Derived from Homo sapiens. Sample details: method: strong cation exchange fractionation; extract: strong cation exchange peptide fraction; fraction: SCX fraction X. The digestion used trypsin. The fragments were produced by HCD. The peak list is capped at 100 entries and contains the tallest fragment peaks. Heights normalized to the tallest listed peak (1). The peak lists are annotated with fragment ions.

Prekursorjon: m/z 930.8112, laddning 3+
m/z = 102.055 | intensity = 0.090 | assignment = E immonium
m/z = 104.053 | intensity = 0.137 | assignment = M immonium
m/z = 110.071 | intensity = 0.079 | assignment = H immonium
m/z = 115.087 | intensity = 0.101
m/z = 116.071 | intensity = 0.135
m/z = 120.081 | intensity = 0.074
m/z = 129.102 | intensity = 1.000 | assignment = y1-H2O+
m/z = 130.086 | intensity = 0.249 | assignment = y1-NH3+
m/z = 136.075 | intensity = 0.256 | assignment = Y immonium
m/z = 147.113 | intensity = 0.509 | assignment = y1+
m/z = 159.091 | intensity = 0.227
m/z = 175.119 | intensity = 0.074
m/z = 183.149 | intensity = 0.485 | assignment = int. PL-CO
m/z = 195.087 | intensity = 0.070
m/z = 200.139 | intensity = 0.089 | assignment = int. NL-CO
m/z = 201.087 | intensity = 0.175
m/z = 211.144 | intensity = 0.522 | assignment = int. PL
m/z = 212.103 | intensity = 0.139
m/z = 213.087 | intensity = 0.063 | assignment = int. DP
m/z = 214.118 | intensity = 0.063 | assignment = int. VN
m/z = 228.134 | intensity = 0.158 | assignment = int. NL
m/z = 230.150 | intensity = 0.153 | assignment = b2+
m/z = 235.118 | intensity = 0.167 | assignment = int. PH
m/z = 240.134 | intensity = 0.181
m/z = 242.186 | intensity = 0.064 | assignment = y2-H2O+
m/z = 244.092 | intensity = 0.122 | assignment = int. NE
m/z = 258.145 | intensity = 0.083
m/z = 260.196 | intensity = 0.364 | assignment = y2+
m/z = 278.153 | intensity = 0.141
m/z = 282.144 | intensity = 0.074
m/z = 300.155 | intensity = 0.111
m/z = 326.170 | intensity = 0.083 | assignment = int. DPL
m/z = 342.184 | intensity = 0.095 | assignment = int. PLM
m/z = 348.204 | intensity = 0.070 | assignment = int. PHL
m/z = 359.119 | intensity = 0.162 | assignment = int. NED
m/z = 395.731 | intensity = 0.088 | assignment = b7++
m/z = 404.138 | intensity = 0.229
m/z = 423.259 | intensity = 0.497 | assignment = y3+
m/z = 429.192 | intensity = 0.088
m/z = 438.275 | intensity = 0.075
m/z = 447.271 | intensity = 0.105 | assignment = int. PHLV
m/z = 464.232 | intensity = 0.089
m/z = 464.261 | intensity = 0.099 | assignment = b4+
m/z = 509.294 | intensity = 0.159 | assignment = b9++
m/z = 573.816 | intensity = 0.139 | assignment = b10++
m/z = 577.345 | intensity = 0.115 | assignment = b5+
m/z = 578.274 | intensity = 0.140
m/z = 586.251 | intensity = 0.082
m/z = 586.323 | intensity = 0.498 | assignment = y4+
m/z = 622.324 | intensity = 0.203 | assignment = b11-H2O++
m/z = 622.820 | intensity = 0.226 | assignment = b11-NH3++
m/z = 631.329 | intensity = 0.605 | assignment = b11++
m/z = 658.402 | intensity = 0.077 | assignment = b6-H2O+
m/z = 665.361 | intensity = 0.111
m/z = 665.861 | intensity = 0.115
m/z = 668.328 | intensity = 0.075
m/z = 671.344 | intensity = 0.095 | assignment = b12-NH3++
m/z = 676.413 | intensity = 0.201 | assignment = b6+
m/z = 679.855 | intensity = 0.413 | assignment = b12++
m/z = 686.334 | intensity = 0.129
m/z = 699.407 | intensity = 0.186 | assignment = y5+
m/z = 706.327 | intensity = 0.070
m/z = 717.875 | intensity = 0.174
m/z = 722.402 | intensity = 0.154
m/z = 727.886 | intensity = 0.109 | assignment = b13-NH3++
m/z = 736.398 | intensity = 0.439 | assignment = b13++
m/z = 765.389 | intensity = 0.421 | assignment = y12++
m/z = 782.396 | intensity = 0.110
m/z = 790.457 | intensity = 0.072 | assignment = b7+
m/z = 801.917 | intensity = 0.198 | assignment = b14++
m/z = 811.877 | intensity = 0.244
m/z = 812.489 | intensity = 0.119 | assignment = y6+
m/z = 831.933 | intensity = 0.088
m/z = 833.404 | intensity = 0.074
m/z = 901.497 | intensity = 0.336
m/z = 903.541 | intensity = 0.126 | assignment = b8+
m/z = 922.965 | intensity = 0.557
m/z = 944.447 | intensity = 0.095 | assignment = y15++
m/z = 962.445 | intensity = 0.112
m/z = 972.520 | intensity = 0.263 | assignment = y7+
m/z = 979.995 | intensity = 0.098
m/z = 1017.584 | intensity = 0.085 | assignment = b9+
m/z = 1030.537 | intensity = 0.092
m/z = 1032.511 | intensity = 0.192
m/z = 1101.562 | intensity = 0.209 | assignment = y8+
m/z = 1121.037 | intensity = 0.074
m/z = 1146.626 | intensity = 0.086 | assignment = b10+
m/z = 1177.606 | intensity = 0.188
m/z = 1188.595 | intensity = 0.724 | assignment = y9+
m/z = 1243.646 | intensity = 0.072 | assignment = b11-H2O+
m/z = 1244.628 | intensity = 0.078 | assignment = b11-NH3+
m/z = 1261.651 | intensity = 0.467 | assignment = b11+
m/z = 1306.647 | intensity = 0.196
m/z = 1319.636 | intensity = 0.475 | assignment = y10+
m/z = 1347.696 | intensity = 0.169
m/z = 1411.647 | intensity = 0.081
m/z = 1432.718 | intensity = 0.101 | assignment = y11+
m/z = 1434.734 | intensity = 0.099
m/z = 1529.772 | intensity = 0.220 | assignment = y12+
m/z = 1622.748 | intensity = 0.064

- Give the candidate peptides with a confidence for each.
  KTPHLVNLNEDPLMSEC(+57.02)LLYYIK 0.99